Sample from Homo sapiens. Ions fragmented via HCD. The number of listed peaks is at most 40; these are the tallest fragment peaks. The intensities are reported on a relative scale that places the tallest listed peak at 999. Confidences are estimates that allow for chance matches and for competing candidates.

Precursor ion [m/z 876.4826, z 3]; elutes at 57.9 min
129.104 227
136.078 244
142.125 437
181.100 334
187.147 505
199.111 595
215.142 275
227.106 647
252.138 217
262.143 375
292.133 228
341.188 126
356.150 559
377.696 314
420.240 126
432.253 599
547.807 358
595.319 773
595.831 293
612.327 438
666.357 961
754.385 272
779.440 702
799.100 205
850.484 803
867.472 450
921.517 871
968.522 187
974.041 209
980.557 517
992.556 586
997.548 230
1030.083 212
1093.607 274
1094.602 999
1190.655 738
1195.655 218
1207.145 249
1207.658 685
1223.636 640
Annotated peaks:
ion	m/z
y2 +DK	262.143
y4 +GL	432.253
y5 +Y	595.319
y6 +A	666.357
y7 +L	779.440
y8 +A	850.484
y9 +A	921.517
y10 +A	992.556
y11 +T	1093.607
y12 +P	1190.655
y12(2+)	595.831
y1-H2O	129.104
AYG internal	292.133
PTAA internal	341.188
Y immonium	136.078
Leading candidate: QISGLN[Deamidated]VLRVINEPTAAALAYGLDK (confidence 0.30); or QISGLNVLRVIN[Deamidated]EPTAAALAYGLDK (confidence 0.30); or QISGLNVLRVINEPTAAALAYGLDK as its M+1 isotope (confidence 0.25); or Q[Deamidated]ISGLNVLRVINEPTAAALAYGLDK (confidence 0.05)
Source protein: Stress-70 protein, mitochondrial (HSPA9, P38646) | Location: 210-234